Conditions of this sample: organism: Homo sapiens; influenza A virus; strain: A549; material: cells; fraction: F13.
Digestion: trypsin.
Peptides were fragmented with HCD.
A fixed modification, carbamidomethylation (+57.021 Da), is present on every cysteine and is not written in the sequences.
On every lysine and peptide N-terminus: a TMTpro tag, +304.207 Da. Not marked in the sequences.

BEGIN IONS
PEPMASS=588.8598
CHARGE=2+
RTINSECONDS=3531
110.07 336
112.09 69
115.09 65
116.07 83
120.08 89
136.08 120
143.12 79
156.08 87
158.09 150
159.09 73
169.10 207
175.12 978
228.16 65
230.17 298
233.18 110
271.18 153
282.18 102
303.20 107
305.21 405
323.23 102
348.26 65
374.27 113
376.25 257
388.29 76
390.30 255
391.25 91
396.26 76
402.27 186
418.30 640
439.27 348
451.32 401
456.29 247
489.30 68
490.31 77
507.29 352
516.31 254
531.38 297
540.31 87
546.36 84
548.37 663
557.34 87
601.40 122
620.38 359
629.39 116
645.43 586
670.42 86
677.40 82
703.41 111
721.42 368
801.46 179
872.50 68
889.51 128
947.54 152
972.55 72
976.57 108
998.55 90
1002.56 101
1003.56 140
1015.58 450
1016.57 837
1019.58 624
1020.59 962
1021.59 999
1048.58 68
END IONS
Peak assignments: imm. R-NH3 (112.09), y1-NH3 (158.09), y1 (175.12), y2-NH3 (271.18), int(PAL) (282.18), intact tag (305.21), a1 (348.26), b1 (376.25), y4-NH3 (439.27), y4 (456.29), b2 (507.29), y5-NH3 (540.31), y5 (557.34), b3 (620.38), y6 (670.42), b4-H2O (703.41), b4 (721.42), y7 (801.46), b6 (889.51)
Putative IDs:
* AMITPALR, 99%
Modified residues: only the fixed ones | Elemental formula: C46[13C]7H94N12[15N]2O13S | Monoisotopic mass: 1175.7021 Da | Precursor mass error: +2.5 ppm | Matched intensity: 30% | Backbone bonds with an ion: 6 of 7 | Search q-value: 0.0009 | Observed mass: 1175.705 Da